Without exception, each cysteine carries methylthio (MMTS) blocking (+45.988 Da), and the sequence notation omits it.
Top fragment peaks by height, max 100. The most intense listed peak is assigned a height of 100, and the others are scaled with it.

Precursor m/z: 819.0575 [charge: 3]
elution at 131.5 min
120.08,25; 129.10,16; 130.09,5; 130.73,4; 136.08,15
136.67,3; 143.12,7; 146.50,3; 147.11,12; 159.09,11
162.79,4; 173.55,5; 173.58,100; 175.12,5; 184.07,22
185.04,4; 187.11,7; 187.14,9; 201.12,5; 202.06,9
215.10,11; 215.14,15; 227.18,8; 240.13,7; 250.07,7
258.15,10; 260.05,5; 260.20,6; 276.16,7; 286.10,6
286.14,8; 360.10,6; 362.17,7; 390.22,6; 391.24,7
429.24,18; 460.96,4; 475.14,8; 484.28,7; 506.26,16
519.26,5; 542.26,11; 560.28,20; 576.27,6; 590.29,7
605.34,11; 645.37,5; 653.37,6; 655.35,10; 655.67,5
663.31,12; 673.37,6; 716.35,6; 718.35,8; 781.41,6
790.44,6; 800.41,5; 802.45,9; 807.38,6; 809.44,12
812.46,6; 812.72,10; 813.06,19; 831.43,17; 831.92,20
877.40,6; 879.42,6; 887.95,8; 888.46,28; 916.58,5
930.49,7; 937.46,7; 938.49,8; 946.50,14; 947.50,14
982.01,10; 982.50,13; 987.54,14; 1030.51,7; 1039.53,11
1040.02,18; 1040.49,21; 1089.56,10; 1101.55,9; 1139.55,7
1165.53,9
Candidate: LLGDASVSFTDNCVVGIQANTER
How sure: probable
PTMs: only the fixed ones
Precursor mass error: -0.5 ppm
Share of listed intensity explained: 15%
Neutral mass: 2454.151 Da
Stretches of unproven order: G3-V14, N20-E22
Explained peaks:
m/z 120.08: imm. F
m/z 175.12: y1+
m/z 227.18: b2+
m/z 519.26: y4+
m/z 590.29: y5+
m/z 718.35: y6+
m/z 813.06: parent-H2O+++
m/z 831.43: y7+
m/z 888.46: y8+
m/z 987.54: y9+

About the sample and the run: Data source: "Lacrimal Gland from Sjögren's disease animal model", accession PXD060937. Taxonomy: Mus musculus. The study compares the lacrimal gland proteome of a mouse model of Sjögren's disease and aqueous-deficient dry eye with wild-type control mice. Lacrimal glands from 38-week-old male NOD-derived NOR/LtJ mice and age- and sex-matched BALB/c controls were analysed by label-free quantitative proteomics. Conditions of this sample: material: lacrimal gland; strain: BALB/c; health: healthy control; time: 38 weeks of age; extract: urea lysate, S-Trap tryptic digest. Protease used: trypsin. Fragment spectra were generated by HCD and measured on Orbitrap Fusion ETD.